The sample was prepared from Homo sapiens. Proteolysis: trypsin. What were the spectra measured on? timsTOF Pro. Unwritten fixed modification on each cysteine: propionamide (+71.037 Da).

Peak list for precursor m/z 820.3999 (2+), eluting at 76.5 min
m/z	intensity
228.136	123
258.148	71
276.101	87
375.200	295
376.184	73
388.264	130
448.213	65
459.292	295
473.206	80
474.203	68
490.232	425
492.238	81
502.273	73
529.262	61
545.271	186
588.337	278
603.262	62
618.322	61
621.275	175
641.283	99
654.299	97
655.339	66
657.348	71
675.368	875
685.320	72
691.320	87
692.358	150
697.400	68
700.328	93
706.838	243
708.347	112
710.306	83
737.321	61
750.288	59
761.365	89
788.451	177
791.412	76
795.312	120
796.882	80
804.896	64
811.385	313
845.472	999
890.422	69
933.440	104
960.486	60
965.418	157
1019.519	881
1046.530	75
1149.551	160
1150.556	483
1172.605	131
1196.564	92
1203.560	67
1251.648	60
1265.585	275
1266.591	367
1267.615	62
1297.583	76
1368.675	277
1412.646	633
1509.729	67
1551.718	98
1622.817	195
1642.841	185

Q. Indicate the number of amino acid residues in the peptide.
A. Length: 14 residues.

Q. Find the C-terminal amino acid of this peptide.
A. The residue is lysine (K).

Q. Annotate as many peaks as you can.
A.
mz,ion
845.472,y8
1019.519,y9
675.368,y6
1412.646,y12
1150.556,y10
490.232,b4
1266.591,y11 isotope
811.385,precursor-H2O++
375.200,b3
459.292,y4
588.337,y5
1265.585,y11
706.838,y12++
788.451,y7
621.275,b5
965.418,b8
228.136,b2
795.312,b6
473.206,b4-NH3
376.184,internal-LFD
657.348,y6-H2O
603.262,b5-H2O

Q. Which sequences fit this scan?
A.
  NLFDMCGISEAQLK 0.99

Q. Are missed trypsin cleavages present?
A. The peptide contains none.